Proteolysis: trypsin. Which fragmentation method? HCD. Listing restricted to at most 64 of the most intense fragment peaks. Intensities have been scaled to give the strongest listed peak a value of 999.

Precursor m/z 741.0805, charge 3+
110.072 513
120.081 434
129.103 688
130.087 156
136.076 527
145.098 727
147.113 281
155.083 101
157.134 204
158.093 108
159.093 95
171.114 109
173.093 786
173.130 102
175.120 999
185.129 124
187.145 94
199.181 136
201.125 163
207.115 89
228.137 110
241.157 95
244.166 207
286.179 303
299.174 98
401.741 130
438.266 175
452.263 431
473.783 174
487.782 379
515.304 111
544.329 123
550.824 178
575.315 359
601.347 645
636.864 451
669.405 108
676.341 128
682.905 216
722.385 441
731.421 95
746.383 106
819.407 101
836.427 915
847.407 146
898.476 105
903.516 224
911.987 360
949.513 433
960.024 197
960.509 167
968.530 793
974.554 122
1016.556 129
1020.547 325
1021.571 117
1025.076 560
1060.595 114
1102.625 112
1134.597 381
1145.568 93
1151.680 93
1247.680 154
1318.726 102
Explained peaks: 175.120 [y1 +R], 575.315 [y5], 722.385 [y6 +F], 836.427 [y7 +N], 949.513 [y8 +L], 1020.547 [y9 +A], 1134.597 [y10 +N], 1247.680 [y11 +L], 1318.726 [y12 +A], 911.987 [y16²⁺], 968.530 [y17²⁺ +L], 1025.076 [y18²⁺ +I], 1060.595 [y19²⁺ +A], 173.093 [b2 +TA], 286.179 [b3 +I], 669.405 [b6 +LNR], 903.516 [b8 +PH], 452.263 [b8²⁺], 974.554 [b9 +A], 487.782 [b9²⁺], 544.329 [b10²⁺ +L], 601.347 [b11²⁺ +N], 636.864 [b12²⁺ +A], 158.093 [y1-NH3], 819.407 [y7-NH3], 960.024 [y17-NH3²⁺], 1016.556 [y18-NH3²⁺], 155.083 [b2-H2O], 145.098 [a2], 157.134 [int. AI-CO], 185.129 [int. AI], 228.137 [int. LN], 299.174 [int. ALN], 110.072 [imm H], 120.081 [imm F]
Candidate sequences:
* TAILNRPHALNALNFSVVDR [0.99]
Elemental formula: C98H161N31O28; Calculated monoisotopic mass: 2220.2127 Da; Error: +3.1 ppm; Intensity explained: 72%; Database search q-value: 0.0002; Observed mass: 2220.220 Da